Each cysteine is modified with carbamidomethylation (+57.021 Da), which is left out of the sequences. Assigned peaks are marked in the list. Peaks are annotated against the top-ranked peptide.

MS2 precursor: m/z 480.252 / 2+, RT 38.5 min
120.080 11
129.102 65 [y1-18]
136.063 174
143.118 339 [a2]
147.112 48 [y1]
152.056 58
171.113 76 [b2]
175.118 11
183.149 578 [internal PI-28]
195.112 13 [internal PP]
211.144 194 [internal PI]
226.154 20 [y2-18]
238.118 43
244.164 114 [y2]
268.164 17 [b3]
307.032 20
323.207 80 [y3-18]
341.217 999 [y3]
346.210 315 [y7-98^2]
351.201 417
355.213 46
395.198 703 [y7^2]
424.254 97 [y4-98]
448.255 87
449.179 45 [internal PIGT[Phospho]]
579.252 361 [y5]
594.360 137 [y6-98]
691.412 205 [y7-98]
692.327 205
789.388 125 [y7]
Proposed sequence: AVPIGT[Phospho]PPK (prob. 99%)
PTMs: phosphorylation on T6
Chemical formula: C41H71N10O14P
Matched intensity: 81%
Cleavages seen: 6 of 8
From protein: Protein PAT1 homolog 1 (PATL1, Q86TB9)
Species: Homo sapiens
Neutral mass: 958.489 Da

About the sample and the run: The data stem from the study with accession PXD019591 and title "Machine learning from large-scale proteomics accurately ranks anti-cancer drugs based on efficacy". organism=Homo sapiens. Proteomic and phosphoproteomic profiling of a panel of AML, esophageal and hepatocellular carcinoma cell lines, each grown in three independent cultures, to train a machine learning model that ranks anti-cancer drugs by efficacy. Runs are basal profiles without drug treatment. Experimental condition: material: cancer cell line. The proteins had been digested by trypsin. Note that the instrument was Q Exactive Plus.